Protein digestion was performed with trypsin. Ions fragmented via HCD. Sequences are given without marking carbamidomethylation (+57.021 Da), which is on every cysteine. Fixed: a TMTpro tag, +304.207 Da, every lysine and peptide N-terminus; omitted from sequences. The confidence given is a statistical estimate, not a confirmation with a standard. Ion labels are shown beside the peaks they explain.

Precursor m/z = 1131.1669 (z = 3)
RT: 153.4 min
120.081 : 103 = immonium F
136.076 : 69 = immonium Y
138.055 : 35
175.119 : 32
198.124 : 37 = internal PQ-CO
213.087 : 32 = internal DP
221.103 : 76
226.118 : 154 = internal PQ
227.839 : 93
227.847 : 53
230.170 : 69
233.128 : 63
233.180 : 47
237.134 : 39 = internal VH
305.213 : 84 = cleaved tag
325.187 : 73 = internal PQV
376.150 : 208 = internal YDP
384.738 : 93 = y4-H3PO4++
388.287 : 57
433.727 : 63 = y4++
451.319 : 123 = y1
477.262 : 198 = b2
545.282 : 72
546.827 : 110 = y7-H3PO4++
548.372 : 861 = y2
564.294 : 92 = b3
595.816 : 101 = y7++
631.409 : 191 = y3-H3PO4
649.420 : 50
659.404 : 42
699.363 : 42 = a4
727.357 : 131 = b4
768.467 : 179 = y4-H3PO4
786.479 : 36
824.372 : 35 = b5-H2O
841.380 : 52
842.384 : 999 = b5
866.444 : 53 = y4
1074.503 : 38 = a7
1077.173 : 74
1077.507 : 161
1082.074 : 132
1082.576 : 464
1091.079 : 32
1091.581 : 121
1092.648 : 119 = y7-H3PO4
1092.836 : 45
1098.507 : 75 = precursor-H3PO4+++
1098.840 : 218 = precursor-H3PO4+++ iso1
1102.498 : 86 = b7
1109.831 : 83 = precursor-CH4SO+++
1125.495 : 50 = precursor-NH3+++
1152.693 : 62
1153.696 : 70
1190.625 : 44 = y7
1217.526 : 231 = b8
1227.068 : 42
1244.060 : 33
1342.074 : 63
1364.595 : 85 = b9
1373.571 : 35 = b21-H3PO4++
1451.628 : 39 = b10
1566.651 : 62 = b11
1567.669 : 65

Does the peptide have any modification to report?
Yes, as follows: oxidation on M16 and phosphorylation on T21.

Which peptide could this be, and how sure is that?
#1 GDSYDPYDFSDTEEEM(ox)PQVHT(ph)PK: near certain

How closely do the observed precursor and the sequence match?
Calc. m/z 1131.1664, error +0.5 ppm.

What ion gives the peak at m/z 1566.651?
For m/z 1566.651, the assignment is b11: the first 11 residues (GDSYDPYDFSD), charge 1+.

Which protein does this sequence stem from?
DNA replication licensing factor MCM3 (MCM3, P25205), residues 702 to 724.